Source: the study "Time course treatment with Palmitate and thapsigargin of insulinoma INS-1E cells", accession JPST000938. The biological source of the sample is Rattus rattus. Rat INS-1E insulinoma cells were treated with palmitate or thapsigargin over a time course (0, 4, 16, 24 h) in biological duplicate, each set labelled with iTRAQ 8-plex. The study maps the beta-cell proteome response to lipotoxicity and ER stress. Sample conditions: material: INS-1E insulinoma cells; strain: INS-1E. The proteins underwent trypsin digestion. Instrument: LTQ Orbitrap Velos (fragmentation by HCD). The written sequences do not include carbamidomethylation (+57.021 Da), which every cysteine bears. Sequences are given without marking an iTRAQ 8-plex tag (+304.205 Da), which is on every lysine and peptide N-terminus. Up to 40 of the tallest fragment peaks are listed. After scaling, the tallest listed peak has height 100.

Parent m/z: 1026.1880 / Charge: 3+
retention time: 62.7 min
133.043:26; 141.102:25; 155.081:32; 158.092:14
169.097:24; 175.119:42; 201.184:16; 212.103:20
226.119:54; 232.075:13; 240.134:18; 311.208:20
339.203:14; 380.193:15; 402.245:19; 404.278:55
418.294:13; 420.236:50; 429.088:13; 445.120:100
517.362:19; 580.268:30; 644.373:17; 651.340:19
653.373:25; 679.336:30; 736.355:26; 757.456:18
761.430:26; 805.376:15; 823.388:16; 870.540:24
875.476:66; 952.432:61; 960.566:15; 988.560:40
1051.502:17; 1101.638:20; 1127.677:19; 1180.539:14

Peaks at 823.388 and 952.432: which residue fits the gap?
The gap equals 129.044 and corresponds to glutamate (E), which has a residue mass of 129.043.

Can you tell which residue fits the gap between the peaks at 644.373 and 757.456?
Gap of 113.083 observed, consistent with residue mass 113.084 for leucine or isoleucine (L/I).

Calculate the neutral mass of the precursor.
It is 3075.542 Da, since (m/z − 1.00728) × 3 gives that value.

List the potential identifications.
DCVGSEVENACANPAAGTVILLENLR
Assignment confidence: very likely
Could also be: nothing close

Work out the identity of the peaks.
Imm-C(cam) = 133.043, y1-NH3 = 158.092, y1 = 175.119, internal-PAA = 240.134, y3 = 402.245, b1 = 420.236, b2 = 580.268, y5 = 644.373, a3 = 651.340, b3 = 679.336, b4 = 736.355, y6 = 757.456, b5-H2O = 805.376, b5 = 823.388, y7 = 870.540, b6 = 952.432, b7 = 1051.502, y10 = 1127.677, b8 = 1180.539

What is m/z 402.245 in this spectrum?
Peak m/z 402.245 -> y3: the last 3 residues (NLR), charge 1+.

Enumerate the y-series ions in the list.
y1, y3, y5, y6, y7 and y10.

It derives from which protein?
Phosphoglycerate kinase 1 (Pgk1, P16617, Rattus norvegicus), residues 98 to 123.

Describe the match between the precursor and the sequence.
Since the calculated m/z is 1026.1830, the error works out to +4.9 ppm.